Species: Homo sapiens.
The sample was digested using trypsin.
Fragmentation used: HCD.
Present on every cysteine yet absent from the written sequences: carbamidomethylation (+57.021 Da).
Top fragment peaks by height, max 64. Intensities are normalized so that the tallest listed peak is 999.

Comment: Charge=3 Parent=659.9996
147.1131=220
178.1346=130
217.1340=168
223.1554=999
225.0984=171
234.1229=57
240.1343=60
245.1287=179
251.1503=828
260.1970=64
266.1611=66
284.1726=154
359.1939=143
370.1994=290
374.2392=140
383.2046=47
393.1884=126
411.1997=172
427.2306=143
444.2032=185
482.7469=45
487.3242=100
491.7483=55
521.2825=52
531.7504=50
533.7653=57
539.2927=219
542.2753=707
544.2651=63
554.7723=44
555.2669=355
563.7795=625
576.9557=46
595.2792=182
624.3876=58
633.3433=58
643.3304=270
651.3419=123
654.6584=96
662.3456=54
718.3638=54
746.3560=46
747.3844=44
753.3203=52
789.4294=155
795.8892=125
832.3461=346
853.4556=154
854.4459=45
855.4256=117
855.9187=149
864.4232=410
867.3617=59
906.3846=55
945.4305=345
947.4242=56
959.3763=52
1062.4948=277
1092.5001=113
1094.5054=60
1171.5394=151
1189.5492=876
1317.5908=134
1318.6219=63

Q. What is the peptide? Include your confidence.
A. HIHSSVKPFICEVCHK 99%

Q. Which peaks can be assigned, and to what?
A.
147.1131: y1
217.1340: internal PF-28
223.1554: a2
225.0984: internal HS
245.1287: internal PF
251.1503: b2
266.1611: y2-18
284.1726: y2
370.1994: b3-18
411.1997: internal HSSV
444.2032: y3
544.2651: b5-18
595.2792: y9^2
643.3304: b6-18
718.3638: b12^2
746.3560: internal PFICEV
795.8892: y13^2
832.3461: y6
855.4256: y14-18^2
864.4232: y14^2
945.4305: y7
1092.5001: y8
1171.5394: y9-18
1189.5492: y9

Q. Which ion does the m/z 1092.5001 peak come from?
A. Assignment for m/z 1092.5001: y8, i.e. the last 8 residues (FICEVCHK), charge 1+.

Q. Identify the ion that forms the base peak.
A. The ion observed at m/z 223.1554 is a2. It represents the first 2 residues (HI), charge 1+, minus CO.

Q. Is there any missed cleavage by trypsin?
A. The peptide contains none.